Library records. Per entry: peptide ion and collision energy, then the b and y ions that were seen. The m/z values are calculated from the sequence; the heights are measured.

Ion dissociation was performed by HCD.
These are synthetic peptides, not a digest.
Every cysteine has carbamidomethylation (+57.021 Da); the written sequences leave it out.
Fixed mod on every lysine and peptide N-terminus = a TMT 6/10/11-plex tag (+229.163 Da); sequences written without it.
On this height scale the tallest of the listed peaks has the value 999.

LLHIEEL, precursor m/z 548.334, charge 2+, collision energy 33
132.102 140 y1
261.145 40 y2
343.254 100 b1
353.744 250 b4 2+
390.187 30 y3
418.266 929 b5 2+
456.338 400 b2
482.787 629 b6 2+
593.397 999 b3
640.330 10 y5
706.481 180 b4
835.524 90 b5

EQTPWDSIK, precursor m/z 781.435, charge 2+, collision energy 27
359.213 310 b1
376.276 430 y1
487.271 270 b2
487.779 40 y6 2+
489.360 80 y2
538.303 20 y7 2+
576.392 999 y3
588.319 609 b3
691.419 70 y4
871.451 30 b5
877.498 20 y5
974.551 280 y6
986.478 350 b6
1073.510 30 b7
1075.599 60 y7
1186.594 60 b8
1203.657 30 y8

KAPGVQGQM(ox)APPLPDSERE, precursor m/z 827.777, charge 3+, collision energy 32
294.218 30 b1 2+
304.162 90 y2
329.736 100 b2 2+
366.662 20 y6 2+
378.263 20 b3 2+
406.773 100 b4 2+
423.204 10 y7 2+
433.204 20 y3
456.308 180 b5 2+
471.730 30 y8 2+
520.256 999 y9 2+
520.337 310 b6 2+
548.848 200 b7 2+
587.428 140 b1
612.877 729 b8 2+
635.263 20 y5
658.465 160 b2
686.395 450 b9 2+
721.913 410 b10 2+
732.316 360 y6
770.440 20 b11 2+
812.539 30 b4
845.400 40 y7
875.508 30 b13 2+
911.608 70 b5
942.453 210 y8
981.548 10 b15 2+
1039.505 549 y9
1096.688 30 b7
1110.543 120 y10
1224.746 30 b8
1257.578 20 y11
1371.782 10 b9
1442.819 20 b10

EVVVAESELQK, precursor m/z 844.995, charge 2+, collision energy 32
359.213 749 b1
376.276 470 y1
458.281 819 b2
504.334 340 y2
557.350 999 b3
617.418 370 y3
656.418 669 b4
727.455 370 b5
746.461 140 y4
833.493 430 y5
856.498 360 b6
943.530 130 b7
962.536 320 y6
1033.573 719 y7
1072.572 270 b8
1132.641 559 y8
1185.656 200 b9
1231.710 400 y9
1313.715 150 b10
1330.778 310 y10

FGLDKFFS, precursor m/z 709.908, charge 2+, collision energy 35
253.118 20 y2
377.239 370 b1
434.260 190 b2
510.318 290 b5 2+
547.344 170 b3
583.852 500 b6 2+
657.387 380 b7 2+
662.371 999 b4
757.445 639 y4
872.472 150 y5
985.556 80 y6
1042.577 270 y7

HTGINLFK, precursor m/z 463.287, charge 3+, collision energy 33
184.118 10 b1 2+
234.642 50 b2 2+
262.176 40 y2 2+
263.153 220 b3 2+
319.695 140 b4 2+
367.229 160 b1
376.276 849 y1
376.716 919 b5 2+
433.258 120 b6 2+
468.277 70 b2
523.344 999 y2
525.298 480 b3
636.428 200 y3
638.382 200 b4
750.471 130 y4
752.425 210 b5
865.509 20 b6

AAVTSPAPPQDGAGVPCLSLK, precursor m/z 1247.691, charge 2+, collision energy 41
301.207 549 b1
372.244 999 b2
376.276 480 y1
471.313 789 b3
489.360 180 y2
572.361 519 b4
576.392 280 y3
659.393 480 b5
689.476 100 y4
756.445 40 b6
827.482 310 b7
834.453 40 y14 2+
849.507 70 y5
946.559 899 y6
1045.628 30 y7
1102.649 80 y8
1230.708 40 y10

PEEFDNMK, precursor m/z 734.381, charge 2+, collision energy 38
327.223 30 b1
376.276 689 y1
456.266 549 b2
507.316 320 y2
585.308 569 b3
621.359 999 y3
732.377 190 b4
736.386 290 y4
847.404 849 b5
883.455 310 y5
961.446 320 b6
1012.497 190 y6
1092.487 130 b7
1141.540 70 y7

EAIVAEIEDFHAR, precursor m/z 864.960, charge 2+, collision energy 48
175.119 480 y1
246.156 150 y2
359.213 989 b1
383.215 100 y3
430.250 999 b2
530.283 490 y4
543.334 629 b3
642.402 320 b4
645.310 70 y5
713.440 210 b5
842.482 220 b6
887.437 40 y7
955.566 40 b7
1087.517 40 y9
1199.636 30 b9

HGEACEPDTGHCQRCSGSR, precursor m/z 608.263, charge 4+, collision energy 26
175.119 40 y1
277.150 100 b3 2+
312.669 140 b4 2+
367.229 40 b1
383.166 20 y9 3+
392.684 140 b5 2+
424.251 10 b2
435.856 50 y11 3+
457.205 120 b6 2+
505.716 40 y8 2+
506.549 310 y13 3+
553.293 130 b3
574.246 40 y9 2+
602.757 80 y10 2+
624.330 210 b4
653.280 340 y11 2+
710.809 170 b11 2+
759.320 999 y13 2+
784.361 70 b5
823.842 110 y14 2+
903.857 40 y15 2+
913.404 140 b6
939.375 20 y16 2+

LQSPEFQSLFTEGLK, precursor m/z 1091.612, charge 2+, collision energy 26
343.254 470 b1
376.276 849 y1
471.313 689 b2
546.381 939 y3
558.345 999 b3
675.424 250 y4
776.472 200 y5
784.440 290 b5
856.459 150 y13 2+
920.488 170 y14 2+
923.540 160 y6
931.509 260 b6
1059.567 180 b7
1123.656 250 y8
1406.752 180 b10
1624.878 809 y12
1636.842 490 b12
1711.910 679 y13
1806.948 280 b14

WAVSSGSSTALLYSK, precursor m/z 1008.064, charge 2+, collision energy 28
376.276 320 y1
416.250 569 b1
463.308 589 y2
487.287 709 b2
586.355 999 b3
626.371 579 y3
673.387 360 b4
739.455 420 y4
760.419 200 b5
817.441 110 b6
852.539 250 y5
904.473 180 b7
923.576 170 y6
991.505 140 b8
1024.624 160 y7
1092.552 110 b9
1111.656 150 y8
1163.589 210 b10
1198.688 100 y9
1255.710 260 y10
1276.673 290 b11
1342.742 230 y11
1389.758 320 b12
1429.774 659 y12
1528.842 170 y13
1552.821 140 b13
1599.879 270 y14
1639.853 50 b14